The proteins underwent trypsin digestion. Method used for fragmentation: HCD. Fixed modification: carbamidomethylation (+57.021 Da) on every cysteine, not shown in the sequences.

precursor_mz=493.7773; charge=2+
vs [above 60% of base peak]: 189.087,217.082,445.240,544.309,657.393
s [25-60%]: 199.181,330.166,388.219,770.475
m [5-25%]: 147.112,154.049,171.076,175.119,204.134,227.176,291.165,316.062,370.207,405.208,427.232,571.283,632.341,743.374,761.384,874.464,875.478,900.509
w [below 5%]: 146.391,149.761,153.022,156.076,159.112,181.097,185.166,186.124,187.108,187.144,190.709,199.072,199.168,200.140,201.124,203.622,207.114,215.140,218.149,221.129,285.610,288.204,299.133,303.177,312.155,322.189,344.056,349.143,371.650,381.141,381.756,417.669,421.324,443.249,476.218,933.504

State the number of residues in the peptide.
It contains 10 residues.

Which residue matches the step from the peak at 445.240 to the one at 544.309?
It works out to 99.069, which fits valine (V) (residue mass 99.068).

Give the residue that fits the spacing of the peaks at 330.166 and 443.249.
The distance between the peaks is 113.083, which fits the residue mass of leucine or isoleucine (L/I), 113.084.

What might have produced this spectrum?
SEILVGPSGK
ID confidence: high

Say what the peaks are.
{"217.082": "b2", "445.240": "y5", "544.309": "y6", "657.393": "y7", "189.087": "a2", "330.166": "b3", "388.219": "y4", "199.181": "internal IL-CO", "770.475": "y8", "427.232": "y5-H2O", "227.176": "internal IL", "147.112": "y1", "204.134": "y2", "291.165": "y3", "370.207": "y4-H2O", "443.249": "b4", "199.072": "b2-H2O", "187.108": "y2-NH3", "312.155": "b3-H2O", "299.133": "internal GPSG", "186.124": "y2-H2O"}

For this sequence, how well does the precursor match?
Calculation gives m/z 493.7795, hence an error of -4.4 ppm.

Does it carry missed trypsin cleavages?
Count: 0.

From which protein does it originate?
Lipoprotein (Bd2870, Q6MJB1, Bdellovibrio bacteriovorus), residues 63 to 72.

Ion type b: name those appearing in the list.
b2, b3 and b4.